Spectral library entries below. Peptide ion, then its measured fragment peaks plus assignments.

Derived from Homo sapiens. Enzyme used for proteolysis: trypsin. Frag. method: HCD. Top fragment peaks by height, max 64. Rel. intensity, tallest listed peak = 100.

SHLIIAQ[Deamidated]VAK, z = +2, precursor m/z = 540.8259
101.072 [5.6];
102.056 [12.3];
110.072 [58.8] immonium H;
115.087 [5.1];
119.050 [4.5];
120.081 [46.0];
127.087 [5.0];
129.103 [31.4] y1-H2O+;
130.087 [21.5] y1-NH3+;
133.061 [4.7];
136.076 [64.0];
143.118 [4.8];
147.113 [29.6] y1+;
155.082 [11.9];
157.097 [4.5];
157.134 [5.1];
159.077 [3.9];
159.092 [6.9];
166.061 [6.8];
167.093 [6.5];
173.129 [13.4];
175.119 [20.0];
185.092 [4.7];
195.088 [6.5];
197.104 [14.0] a2+;
201.124 [7.3] y2-NH3+;
207.088 [4.8] b2-H2O+;
207.113 [6.5];
208.072 [14.4];
212.103 [7.5];
218.150 [15.1] y2+;
225.099 [100.0] b2+;
226.119 [18.0];
233.165 [8.9];
249.160 [6.4];
251.151 [6.0] int. HL;
258.145 [5.2];
263.139 [7.6];
272.173 [6.5];
275.125 [4.5];
283.177 [4.1];
311.208 [6.5];
314.171 [4.1] int. IAQ[Deamidated];
317.219 [7.8] y3+;
320.172 [4.6] b3-H2O+;
322.188 [4.5];
338.183 [42.5] b3+;
397.170 [5.5];
410.241 [4.6];
427.256 [5.2] int. IIAQ[Deamidated];
440.176 [5.7];
451.267 [10.5] b4+;
459.246 [4.7];
497.309 [9.4] y9++;
517.299 [9.7] y5+;
526.326 [4.2];
564.351 [5.3] b5+;
630.384 [14.6] y6+;
635.389 [4.2] b6+;
657.358 [6.3];
672.808 [6.3];
743.468 [24.8] y7+;
764.432 [9.6] b7+;
856.552 [34.8] y8+
Probability: 99%